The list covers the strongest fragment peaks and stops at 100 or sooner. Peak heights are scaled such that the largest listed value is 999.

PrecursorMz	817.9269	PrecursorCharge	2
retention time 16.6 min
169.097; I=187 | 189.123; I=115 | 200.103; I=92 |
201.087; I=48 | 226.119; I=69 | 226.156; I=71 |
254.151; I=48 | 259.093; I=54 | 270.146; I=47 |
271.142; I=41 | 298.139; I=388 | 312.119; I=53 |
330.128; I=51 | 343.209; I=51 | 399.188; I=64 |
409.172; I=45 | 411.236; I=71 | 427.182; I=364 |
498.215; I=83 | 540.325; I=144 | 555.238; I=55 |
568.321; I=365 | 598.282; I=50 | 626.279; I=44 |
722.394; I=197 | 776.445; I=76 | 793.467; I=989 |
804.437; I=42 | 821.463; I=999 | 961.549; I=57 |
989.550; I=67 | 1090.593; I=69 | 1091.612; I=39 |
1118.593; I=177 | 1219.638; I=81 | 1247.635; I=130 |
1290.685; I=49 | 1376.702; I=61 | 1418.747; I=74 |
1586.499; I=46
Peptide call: RVSPQPGVPAEEAGAAV - 0.99
Monoisotopic mass: 1633.8424 Da; Backbone bonds with an ion: 8 of 16; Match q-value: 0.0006; Observed mass: 1633.839 Da; Residues whose order the peaks leave open: R1-S3, P4-Q5, P6-G7, P9-A10, A13-A15, A16-V17
Assigned peaks: 821.463 is b8, 793.467 is a8, 298.139 is PAE internal, 568.321 is b5, 427.182 is PAEE internal, 722.394 is b7, 1118.593 is b11, 540.325 is a5, 1247.635 is b12, 189.123 is y2, 200.103 is AGA internal, 498.215 is PAEEA internal, 1219.638 is a12, 411.236 is b8^2, 1090.593 is a11, 989.550 is b10, 555.238 is PAEEAG internal, 312.119 is AEE-18 internal, 343.209 is b3, 330.128 is AEE internal, 254.151 is PGV internal, 804.437 is b8-17, 271.142 is AGAA internal

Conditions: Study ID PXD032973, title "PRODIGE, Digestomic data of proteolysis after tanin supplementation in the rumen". This sample is of Medicago x varia origin. The experiment did not involve protease digestion of the sample.